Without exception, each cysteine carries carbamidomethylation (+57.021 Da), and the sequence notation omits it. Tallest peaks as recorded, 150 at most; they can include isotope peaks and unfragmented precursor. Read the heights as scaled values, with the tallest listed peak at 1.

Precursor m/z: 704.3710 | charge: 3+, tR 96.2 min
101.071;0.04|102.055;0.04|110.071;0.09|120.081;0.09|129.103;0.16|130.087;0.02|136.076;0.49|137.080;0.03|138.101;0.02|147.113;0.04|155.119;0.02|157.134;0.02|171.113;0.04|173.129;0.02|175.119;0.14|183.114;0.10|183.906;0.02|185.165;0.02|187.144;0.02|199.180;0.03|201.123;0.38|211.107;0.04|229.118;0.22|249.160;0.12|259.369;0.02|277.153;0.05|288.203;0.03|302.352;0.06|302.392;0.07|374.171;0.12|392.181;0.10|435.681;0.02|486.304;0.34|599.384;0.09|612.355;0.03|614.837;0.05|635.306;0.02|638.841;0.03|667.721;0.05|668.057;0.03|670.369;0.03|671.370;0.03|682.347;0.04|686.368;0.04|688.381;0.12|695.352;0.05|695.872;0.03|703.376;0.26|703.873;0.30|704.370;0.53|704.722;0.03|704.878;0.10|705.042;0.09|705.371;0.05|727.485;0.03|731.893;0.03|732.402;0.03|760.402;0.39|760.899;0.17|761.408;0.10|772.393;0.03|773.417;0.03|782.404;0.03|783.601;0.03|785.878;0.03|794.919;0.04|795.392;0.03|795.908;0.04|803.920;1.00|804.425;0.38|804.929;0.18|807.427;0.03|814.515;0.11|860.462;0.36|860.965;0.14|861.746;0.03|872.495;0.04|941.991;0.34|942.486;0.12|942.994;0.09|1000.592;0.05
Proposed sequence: EVYLSGSFNNWSKLPLTR (0.99)
PTMs: none
Theoretical neutral mass: 2110.0847 Da
Precursor error: +3.0 ppm
Explained intensity: 72%
Backbone bonds with an ion: 13 of 17
Source protein: 5'-AMP-activated protein kinase subunit beta-1 (PRKAB1, Q9Y478)
Organism: Homo sapiens
Observed mass: 2110.091 Da
What each peak is:
ion	m/z
a1	102.055
immonium F	120.081
immonium Y	136.076
immonium Y iso1	137.080
y1	175.119
a2	201.123
b2-18	211.107
b2	229.118
internal YL-28	249.160
internal YL	277.153
b3-18	374.171
b3	392.181
y4	486.304
y5	599.384
y10^2+	614.837
y11^2+	688.381
precursor^3+	704.370
y6	727.485
y12^2+	731.893
y13^2+	760.402
y13^2+ iso1	760.899
y14-18^2+	794.919
y14^2+	803.920
y14^2+ iso1	804.425
y14^2+ iso2	804.929
y7	814.515
y15^2+	860.462
y15^2+ iso1	860.965
y16^2+	941.991
y16^2+ iso1	942.486
y16^2+ iso2	942.994
y8	1000.592

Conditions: organism=Homo sapiens. Sample conditions: material: cultured breast cancer cells. The proteins were cleaved with trypsin. These are HCD spectra.